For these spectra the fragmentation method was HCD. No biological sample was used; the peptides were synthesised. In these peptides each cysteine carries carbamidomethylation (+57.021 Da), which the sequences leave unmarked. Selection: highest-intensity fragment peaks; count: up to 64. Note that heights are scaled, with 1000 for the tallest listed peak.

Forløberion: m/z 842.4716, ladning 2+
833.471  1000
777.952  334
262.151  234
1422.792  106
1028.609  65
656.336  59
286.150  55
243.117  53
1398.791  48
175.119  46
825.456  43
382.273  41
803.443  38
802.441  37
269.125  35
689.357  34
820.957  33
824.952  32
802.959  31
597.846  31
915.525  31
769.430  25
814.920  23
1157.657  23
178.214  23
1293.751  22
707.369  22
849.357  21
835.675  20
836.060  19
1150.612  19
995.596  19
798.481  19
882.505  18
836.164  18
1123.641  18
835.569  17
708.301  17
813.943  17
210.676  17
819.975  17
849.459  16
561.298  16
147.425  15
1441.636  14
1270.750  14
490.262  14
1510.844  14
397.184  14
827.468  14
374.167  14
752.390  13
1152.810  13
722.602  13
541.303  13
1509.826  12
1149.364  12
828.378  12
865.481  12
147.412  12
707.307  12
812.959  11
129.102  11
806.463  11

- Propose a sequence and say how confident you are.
  1) ERQLELLLQAVESR, firm, 99%

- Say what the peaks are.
  - 175.12: y1
- 262.15: y2
- 269.13: b2-NH3
- 286.15: b2
- 374.17: y3-NH3
- 397.18: b3-NH3
- 490.26: y4
- 561.30: y5
- 597.85: b10++
- 656.34: b5
- 689.36: y6
- 752.39: b6-NH3
- 777.95: y13++
- 802.44: y7
- 803.44: y7 M+1
- 833.47: parent-H2O++
- 865.48: b7-NH3
- 882.51: b7
- 915.53: y8
- 995.60: b8
- 1028.61: y9
- 1123.64: b9
- 1157.66: y10
- 1293.75: b11
- 1398.79: y12
- 1422.79: b12
- 1509.83: b13

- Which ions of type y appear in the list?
  y1, y2, y4, y5, y6, y7, y8, y9, y10, y12 and y13.

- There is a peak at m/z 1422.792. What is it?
  What appears at m/z 1422.792 is b12, namely the first 12 residues (ERQLELLLQAVE), charge 1+.

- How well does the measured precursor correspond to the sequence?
  The error is -1.7 ppm, given a calculated m/z of 842.4730.